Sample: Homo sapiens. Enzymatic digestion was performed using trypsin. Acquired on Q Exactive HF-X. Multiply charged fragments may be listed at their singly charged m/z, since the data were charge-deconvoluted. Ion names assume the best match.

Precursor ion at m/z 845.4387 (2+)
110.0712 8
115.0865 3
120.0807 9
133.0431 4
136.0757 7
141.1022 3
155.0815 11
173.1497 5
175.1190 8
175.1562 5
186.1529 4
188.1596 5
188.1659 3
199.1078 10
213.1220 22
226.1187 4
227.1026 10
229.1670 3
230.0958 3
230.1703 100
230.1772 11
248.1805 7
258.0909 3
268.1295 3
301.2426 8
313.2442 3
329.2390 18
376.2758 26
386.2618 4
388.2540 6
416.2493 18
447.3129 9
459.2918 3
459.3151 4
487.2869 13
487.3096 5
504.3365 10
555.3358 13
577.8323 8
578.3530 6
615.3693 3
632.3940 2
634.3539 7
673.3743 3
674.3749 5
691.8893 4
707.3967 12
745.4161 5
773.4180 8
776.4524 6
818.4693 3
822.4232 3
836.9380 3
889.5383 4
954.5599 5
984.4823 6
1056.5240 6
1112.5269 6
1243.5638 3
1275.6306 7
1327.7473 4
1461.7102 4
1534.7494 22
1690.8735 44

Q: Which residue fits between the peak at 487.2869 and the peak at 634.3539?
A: The gap comes to 147.0670. The residue that fits is phenylalanine (F), residue mass 147.0684.

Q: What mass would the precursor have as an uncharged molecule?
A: Evaluating 2 × (m/z − 1.00728) gives 1688.863 Da.

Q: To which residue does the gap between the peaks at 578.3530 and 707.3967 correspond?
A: A residue mass of 129.0426, that of glutamate (E), matches the observed gap of 129.0437.

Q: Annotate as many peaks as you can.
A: 376.2758: y1 +K[+229.1629], 447.3129: y2 +A, 578.3530: y3 +M, 707.3967: y4 +E, 822.4232: y5 +D, 1056.5240: y7 +SF, 416.2493: b1 +[+229.1629]-W, 487.2869: b2 +A, 634.3539: b3 +F, 1112.5269: b7, 1243.5638: b8 +M, 388.2540: a1, 459.2918: a2, 120.0807: imm(F), 230.1703: tag ion

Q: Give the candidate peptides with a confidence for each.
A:
  [+229.1629]-WAFSFDEMAK[+229.1629]	99%